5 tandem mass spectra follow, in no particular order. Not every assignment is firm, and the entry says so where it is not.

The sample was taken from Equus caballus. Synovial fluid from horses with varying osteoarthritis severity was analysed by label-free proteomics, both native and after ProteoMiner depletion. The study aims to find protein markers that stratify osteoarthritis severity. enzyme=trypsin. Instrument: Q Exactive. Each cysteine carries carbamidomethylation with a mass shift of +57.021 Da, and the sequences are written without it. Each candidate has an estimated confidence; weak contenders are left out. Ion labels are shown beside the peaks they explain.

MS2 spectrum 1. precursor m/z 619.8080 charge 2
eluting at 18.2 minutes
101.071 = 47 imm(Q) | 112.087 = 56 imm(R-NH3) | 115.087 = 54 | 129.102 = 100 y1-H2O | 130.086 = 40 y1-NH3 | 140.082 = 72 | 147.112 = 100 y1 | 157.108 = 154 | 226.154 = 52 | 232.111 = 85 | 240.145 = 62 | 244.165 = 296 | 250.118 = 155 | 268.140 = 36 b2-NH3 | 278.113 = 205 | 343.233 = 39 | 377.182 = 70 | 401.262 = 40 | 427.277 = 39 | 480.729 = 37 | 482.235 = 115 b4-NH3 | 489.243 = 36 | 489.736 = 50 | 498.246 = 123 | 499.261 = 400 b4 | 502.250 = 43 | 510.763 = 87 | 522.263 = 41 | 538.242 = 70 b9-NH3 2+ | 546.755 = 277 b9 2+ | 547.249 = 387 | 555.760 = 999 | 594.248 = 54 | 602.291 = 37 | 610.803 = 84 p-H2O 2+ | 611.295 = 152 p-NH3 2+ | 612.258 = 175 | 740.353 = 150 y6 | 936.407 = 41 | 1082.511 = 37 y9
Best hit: RQVDQLTNDK + a sodium ion in place of a proton (+21.982 Da) (site open)
Estimated probability: 40%
Not ruled out: none found

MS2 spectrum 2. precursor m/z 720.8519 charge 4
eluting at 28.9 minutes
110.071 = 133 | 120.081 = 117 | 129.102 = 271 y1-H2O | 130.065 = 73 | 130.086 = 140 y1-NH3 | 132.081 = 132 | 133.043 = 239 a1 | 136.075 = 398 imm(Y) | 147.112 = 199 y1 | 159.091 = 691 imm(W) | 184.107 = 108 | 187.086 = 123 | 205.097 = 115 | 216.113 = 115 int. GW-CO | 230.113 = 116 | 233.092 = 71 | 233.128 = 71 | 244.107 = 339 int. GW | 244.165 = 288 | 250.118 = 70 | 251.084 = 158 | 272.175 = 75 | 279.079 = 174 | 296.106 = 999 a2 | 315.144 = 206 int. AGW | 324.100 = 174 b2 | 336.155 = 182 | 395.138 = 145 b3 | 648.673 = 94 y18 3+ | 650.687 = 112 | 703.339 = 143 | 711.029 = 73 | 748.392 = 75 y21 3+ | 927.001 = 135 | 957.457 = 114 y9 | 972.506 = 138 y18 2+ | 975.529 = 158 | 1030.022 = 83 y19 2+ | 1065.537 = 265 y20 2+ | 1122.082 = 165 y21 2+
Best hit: CYAGWLADGSLRYPIVTPRPACGGDK
Estimated probability: 90%
Not ruled out: none found
Mods: only the fixed ones | Elemental formula: C127H194N36O37S2

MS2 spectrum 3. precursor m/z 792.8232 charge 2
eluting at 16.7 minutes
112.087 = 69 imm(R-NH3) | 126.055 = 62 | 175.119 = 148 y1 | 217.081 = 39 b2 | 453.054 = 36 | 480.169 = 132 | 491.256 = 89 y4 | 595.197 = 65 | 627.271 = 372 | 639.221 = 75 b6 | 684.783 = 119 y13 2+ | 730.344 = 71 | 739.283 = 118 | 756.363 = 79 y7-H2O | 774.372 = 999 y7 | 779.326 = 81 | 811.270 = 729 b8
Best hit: SEDGVEGDPGETQSR, carrying a sodium ion in place of a proton (+21.982 Da) at an undetermined site
Estimated probability: 40%
Not ruled out: none found

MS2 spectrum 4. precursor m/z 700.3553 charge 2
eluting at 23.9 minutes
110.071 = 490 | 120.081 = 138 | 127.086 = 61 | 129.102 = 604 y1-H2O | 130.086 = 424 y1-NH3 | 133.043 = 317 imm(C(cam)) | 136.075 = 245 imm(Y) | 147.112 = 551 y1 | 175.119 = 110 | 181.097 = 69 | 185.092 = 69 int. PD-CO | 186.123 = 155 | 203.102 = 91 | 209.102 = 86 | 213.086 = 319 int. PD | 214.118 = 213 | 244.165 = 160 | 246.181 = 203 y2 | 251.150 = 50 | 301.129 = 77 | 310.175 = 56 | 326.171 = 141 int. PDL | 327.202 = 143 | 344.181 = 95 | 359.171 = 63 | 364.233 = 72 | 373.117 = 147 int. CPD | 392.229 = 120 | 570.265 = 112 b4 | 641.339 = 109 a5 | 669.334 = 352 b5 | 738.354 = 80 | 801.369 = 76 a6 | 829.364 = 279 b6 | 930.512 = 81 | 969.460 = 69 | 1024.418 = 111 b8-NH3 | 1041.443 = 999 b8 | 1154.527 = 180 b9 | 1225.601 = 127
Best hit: RYSYVCPDLVK
Estimated probability: 99%
Not ruled out: none found
Mods: only the fixed ones | Elemental formula: C63H98N16O18S

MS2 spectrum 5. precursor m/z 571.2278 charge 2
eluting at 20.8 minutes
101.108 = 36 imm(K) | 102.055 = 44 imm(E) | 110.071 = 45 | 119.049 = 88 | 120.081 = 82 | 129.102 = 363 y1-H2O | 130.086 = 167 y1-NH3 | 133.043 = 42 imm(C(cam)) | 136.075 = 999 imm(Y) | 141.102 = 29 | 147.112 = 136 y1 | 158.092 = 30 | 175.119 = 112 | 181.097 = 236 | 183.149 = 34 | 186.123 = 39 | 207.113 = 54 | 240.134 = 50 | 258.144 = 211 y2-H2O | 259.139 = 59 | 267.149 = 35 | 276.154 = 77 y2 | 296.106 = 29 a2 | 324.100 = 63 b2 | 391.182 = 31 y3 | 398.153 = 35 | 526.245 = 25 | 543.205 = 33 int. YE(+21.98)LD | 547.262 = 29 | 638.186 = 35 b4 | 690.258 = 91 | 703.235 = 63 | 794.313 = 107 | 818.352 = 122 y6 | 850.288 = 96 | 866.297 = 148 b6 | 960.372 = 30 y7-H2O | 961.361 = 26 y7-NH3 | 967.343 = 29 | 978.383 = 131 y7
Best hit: YCYELDEK with a sodium ion in place of a proton (+21.982 Da); the site is not settled
Estimated probability: 90%
Not ruled out: none found